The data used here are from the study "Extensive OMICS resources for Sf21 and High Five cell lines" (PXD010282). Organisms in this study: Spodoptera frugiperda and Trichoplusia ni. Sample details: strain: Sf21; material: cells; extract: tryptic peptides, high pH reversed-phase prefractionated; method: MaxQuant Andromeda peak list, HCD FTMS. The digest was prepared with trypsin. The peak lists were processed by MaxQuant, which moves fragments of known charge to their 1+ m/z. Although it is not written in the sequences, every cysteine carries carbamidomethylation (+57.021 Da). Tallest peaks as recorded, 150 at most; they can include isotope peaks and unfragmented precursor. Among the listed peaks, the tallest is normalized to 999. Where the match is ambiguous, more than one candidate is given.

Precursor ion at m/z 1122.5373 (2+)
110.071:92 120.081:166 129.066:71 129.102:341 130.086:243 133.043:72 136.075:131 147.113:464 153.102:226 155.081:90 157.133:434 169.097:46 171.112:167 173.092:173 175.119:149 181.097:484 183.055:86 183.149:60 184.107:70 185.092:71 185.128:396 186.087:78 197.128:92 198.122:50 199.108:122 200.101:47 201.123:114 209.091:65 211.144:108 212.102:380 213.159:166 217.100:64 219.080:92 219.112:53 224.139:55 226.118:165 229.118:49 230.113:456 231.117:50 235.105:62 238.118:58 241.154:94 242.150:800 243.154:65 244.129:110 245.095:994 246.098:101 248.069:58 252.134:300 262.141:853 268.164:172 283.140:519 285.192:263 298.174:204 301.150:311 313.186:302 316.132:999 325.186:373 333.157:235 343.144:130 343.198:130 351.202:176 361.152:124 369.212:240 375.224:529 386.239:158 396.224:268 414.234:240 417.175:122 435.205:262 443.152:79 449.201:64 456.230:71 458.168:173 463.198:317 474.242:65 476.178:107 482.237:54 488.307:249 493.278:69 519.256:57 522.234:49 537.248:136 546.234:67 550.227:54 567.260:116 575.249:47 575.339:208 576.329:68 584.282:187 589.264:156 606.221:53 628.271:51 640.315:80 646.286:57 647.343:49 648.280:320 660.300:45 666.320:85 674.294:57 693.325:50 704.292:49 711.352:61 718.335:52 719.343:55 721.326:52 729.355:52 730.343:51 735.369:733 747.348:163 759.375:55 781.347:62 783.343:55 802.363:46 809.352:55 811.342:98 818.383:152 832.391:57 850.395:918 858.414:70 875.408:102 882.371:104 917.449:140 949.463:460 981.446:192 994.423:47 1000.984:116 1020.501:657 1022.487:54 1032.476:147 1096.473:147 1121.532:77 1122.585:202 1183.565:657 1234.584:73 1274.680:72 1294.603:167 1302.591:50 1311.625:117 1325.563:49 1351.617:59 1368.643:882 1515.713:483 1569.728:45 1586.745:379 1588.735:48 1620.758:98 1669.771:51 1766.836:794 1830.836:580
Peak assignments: 120.081 (imm(F)), 129.066 (internal GA), 129.102 (y_1-H2O), 130.086 (y_1-NH3), 133.043 (imm(C(cam))), 136.075 (imm(Y)), 147.113 (y_1), 155.081 (internal AT-H2O), 157.133 (a_2), 171.112 (internal LG), 173.092 (internal AT), 181.097 (internal TP-H2O), 185.128 (b_2), 186.087 (internal GQ), 199.108 (internal TP), 201.123 (internal SL), 212.102 (internal GAT-H2O), 217.100 (internal PM(ox)-CO), 219.080 (internal M(ox)A), 219.112 (internal AF), 224.139 (b_3-H2O), 229.118 (internal ID), 230.113 (internal GAT), 231.117 (internal GAT iso1), 235.105 (internal YA), 242.150 (b_3), 243.154 (b_3 iso1), 244.129 (y_2-H2O), 245.095 (internal PM(ox)), 246.098 (internal PM(ox) iso1), 248.069 (internal CS), 262.141 (y_2), 285.192 (a_4), 313.186 (b_4), 316.132 (internal PM(ox)A), 333.157 (internal FGQ), 343.144 (internal CSL-H2O), 343.198 (internal LGAT), 361.152 (internal CSL), 375.224 (y_3), 386.239 (a_5), 396.224 (b_5-H2O), 414.234 (b_5), 449.201 (internal YAVD), 463.198 (internal PM(ox)AF), 476.178 (internal DCSL), 488.307 (y_4), 493.278 (b_6-H2O), 575.339 (y_5), 640.315 (b_7-H2O), 648.280 (internal PM(ox)AFGQ), 711.352 (b_8-H2O), 729.355 (b_8), 735.369 (y_6), 832.391 (y_7-H2O), 850.395 (y_7), 858.414 (b_9-H2O), 949.463 (y_8), 1020.501 (y_9), 1183.565 (y_10), 1294.603 (y_11-NH3), 1311.625 (y_11), 1351.617 (y_12-NH3), 1368.643 (y_12), 1515.713 (y_13), 1569.728 (y_14-NH3), 1586.745 (y_14), 1766.836 (y_16-CH4SO), 1830.836 (y_16)
Shortlist:
1) ALGATPM(ox)AFGQYAVDCSLIDK - 0.99
Calculated mass: 2243.0602 Da
Mass error: -0.1 ppm
Intensity explained: 69%
Stretches of unproven order: A1-L2, P6-M7